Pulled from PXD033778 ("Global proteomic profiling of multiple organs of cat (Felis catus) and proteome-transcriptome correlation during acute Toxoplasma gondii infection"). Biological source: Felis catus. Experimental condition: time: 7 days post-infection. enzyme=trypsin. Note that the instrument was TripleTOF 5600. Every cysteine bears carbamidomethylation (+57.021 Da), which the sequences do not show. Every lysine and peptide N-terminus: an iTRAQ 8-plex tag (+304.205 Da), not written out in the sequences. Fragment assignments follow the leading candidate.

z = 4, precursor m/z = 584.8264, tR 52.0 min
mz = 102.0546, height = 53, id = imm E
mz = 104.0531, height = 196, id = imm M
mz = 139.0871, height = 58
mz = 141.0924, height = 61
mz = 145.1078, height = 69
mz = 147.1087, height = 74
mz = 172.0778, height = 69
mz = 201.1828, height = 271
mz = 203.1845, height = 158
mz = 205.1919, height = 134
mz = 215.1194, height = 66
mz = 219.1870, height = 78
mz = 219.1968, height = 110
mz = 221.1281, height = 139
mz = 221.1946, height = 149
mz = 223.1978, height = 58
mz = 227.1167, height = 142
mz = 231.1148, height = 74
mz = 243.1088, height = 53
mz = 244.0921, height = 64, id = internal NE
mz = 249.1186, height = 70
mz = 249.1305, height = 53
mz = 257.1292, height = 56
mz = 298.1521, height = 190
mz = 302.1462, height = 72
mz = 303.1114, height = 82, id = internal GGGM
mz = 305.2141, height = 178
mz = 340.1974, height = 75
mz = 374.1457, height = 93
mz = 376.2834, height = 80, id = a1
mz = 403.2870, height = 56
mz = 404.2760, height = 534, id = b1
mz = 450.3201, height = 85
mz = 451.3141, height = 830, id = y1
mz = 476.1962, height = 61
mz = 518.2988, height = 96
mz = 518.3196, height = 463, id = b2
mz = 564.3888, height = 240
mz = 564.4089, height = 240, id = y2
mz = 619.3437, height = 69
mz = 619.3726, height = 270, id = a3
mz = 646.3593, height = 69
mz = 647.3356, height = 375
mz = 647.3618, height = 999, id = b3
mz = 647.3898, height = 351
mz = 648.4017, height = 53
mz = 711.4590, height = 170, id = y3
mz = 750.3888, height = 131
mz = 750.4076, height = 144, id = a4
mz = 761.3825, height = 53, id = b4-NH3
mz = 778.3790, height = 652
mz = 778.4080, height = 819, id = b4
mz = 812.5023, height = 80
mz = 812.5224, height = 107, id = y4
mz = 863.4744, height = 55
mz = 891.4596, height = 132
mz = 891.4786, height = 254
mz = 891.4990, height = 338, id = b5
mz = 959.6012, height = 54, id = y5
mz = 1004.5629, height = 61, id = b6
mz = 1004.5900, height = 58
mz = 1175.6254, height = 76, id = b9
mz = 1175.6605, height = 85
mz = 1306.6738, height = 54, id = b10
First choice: VNEMIIGGGMAFTFLK - 99%
PTMs: only the fixed ones | Elemental formula: C93[13C]14H174N24[15N]2O27S2 | Theoretical neutral mass: 2335.2894 Da | Error: -5.5 ppm | From protein: Phosphoglycerate kinase (PGK1, A0ABI7VS88) | Location: 231-246 | Neutral mass: 2335.276 Da